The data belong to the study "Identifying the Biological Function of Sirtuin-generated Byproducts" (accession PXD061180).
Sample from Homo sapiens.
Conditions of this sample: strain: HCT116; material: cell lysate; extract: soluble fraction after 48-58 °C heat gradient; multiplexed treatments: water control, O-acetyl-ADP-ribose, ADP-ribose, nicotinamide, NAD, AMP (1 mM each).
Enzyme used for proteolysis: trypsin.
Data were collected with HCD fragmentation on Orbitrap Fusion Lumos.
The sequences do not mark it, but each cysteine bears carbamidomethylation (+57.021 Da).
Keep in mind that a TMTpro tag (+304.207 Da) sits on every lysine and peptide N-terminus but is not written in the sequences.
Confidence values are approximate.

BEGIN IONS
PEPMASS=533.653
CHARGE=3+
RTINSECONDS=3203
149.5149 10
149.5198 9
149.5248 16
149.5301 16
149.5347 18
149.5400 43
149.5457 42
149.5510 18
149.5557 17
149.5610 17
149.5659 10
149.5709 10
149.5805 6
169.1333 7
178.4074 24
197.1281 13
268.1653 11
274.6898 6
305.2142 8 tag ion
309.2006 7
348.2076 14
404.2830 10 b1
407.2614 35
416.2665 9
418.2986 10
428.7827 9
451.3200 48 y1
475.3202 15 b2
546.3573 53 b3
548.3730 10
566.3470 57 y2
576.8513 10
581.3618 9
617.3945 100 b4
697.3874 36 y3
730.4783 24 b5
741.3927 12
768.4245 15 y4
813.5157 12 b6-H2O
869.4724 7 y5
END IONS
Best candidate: VAAALTAMDK - 99%
Mods: only the fixed ones; Chemical formula: C58[13C]14H125N13[15N]4O20S; Calculated mass: 1597.9359 Da; Share of listed intensity explained: 48%; Bond coverage: 9 of 9; Protein match: Thymidine phosphorylase (TYMP, P19971); Precursor neutral mass: 1597.937 Da